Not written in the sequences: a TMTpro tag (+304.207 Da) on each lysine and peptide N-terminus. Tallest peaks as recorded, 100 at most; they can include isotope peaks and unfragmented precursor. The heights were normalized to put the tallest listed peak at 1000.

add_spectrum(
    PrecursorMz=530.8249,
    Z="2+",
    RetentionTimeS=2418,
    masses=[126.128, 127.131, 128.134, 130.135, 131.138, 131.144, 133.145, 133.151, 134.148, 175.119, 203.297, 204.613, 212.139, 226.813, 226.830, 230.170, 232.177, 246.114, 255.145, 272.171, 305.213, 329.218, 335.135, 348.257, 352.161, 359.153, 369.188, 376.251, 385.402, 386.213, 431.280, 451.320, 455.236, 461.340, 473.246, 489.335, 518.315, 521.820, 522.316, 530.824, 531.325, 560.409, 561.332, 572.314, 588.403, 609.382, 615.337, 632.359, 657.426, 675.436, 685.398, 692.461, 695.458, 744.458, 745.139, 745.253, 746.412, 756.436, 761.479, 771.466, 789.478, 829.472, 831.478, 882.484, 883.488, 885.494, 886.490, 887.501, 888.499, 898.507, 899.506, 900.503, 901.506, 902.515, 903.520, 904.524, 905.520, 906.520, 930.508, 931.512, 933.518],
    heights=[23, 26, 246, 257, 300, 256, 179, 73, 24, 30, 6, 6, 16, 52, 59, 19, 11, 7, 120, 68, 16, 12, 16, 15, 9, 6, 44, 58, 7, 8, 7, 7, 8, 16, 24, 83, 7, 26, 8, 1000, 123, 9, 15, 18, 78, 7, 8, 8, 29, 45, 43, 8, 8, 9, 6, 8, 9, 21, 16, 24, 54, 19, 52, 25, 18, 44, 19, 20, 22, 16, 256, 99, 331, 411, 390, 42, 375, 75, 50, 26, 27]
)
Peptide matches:
- ALVSNPR (99%)
Molecular formula: C40[13C]7H82N12[15N]2O13
Precursor error: -0.8 ppm
Bonds covered: 6 of 6
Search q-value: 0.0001
Neutral mass: 1059.635 Da
Residues the ladder does not order: none
What each peak is:
| m/z | ion |
|---|---|
| 126.128 | reporter ion |
| 127.131 | reporter ion |
| 128.134 | reporter ion |
| 130.135 | reporter ion |
| 131.138 | reporter ion |
| 131.144 | reporter ion |
| 133.145 | reporter ion |
| 133.151 | reporter ion |
| 134.148 | reporter ion |
| 175.119 | y1 |
| 255.145 | y2-17 |
| 272.171 | y2 |
| 305.213 | cleaved tag |
| 348.257 | a1 |
| 369.188 | y3-17 |
| 376.251 | b1 |
| 386.213 | y3 |
| 455.236 | y4-18 |
| 461.340 | a2 |
| 473.246 | y4 |
| 489.335 | b2 |
| 521.820 | precursor-18^2+ |
| 530.824 | precursor^2+ |
| 531.325 | precursor^2+ isotope |
| 560.409 | a3 |
| 572.314 | y5 |
| 588.403 | b3 |
| 657.426 | b4-18 |
| 675.436 | b4 |
| 685.398 | y6 |
| 761.479 | a5 |
| 771.466 | b5-18 |
| 789.478 | b5 |

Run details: Digestion enzyme: trypsin. Instrument: Orbitrap Fusion Lumos.